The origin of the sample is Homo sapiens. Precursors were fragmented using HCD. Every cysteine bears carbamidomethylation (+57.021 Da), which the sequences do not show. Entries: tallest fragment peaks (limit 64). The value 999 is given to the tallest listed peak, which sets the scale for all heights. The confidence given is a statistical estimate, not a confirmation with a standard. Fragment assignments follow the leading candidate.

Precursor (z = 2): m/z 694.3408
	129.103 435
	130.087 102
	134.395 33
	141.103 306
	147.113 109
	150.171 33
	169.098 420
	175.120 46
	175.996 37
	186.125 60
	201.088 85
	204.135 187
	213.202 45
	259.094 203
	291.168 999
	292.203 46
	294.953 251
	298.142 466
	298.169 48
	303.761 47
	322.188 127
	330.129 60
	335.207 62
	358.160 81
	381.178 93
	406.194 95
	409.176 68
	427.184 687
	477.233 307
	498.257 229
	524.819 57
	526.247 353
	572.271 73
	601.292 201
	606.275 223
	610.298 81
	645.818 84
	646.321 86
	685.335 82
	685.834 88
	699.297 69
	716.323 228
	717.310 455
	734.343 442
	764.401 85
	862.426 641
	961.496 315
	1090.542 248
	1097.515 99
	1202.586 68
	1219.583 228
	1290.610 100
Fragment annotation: {"291.17": "y3", "427.18": "b4", "862.43": "y8", "298.14": "b3", "717.31": "y7-NH3", "734.34": "y7", "129.10": "y1-H2O", "169.10": "b2", "526.25": "b5", "961.50": "y9", "477.23": "y5", "141.10": "a2", "1090.54": "y10", "498.26": "a5", "1219.58": "y11", "716.32": "y7-H2O", "606.28": "y6", "259.09": "int(EE)", "601.29": "y11-H2O^2", "204.14": "y2", "147.11": "y1", "130.09": "y1-NH3", "1290.61": "y12", "1097.52": "b10", "406.19": "y4", "685.83": "p-NH3^2", "646.32": "y12^2 iso1", "764.40": "b7-H2O", "201.09": "int(AE)", "645.82": "y12^2", "685.34": "p-H2O^2", "610.30": "y11^2", "358.16": "int(EEV)", "409.18": "b4-H2O", "330.13": "int(AEE)", "186.13": "y2-H2O"}
Rank 1: PAEEVKQEADSGK
Probability: 0.99
Other possibilities: none in contention
Theoretical neutral mass: 1386.6627 Da
Explained intensity: 89%
Taxon: Homo sapiens
Measured neutral mass: 1386.667 Da
Residues whose order the peaks leave open: none